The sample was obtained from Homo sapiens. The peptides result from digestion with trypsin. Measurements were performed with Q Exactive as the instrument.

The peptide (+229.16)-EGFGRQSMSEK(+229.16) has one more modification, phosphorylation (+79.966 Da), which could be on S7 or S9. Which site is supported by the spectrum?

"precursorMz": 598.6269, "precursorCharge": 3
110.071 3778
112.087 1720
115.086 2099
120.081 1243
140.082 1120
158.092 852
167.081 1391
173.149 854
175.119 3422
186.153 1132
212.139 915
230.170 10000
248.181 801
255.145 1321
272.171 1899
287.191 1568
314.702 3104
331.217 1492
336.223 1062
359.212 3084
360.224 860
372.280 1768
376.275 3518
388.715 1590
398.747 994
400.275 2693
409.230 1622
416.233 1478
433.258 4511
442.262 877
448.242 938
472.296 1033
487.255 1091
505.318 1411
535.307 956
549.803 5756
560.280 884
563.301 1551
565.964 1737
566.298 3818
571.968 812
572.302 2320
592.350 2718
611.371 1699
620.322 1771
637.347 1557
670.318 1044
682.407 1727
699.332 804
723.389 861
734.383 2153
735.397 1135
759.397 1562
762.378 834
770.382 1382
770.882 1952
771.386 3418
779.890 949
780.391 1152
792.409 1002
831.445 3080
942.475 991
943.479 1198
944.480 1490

On the basis of y3 at 592.350 and y4 at 723.389, the site that fits is S7, not S9. Position of the modification: S7. Written out: (+229.16)-EGFGRQS(+79.97)MSEK(+229.16).

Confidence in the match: confident, 99%
Annotated peaks:
230.17 → tag ion
376.28 → y1
359.21 → b1
592.35 → y3
620.32 → b4
565.96 → precursor-H3PO4 3+
112.09 → imm. R-NH3
388.72 → b5 2+
759.40 → b5-NH3
563.30 → b3
331.22 → a1
416.23 → b2
505.32 → y2
120.08 → imm. F
487.26 → b7-H3PO4 2+
792.41 → y5-H3PO4
535.31 → a3
723.39 → y4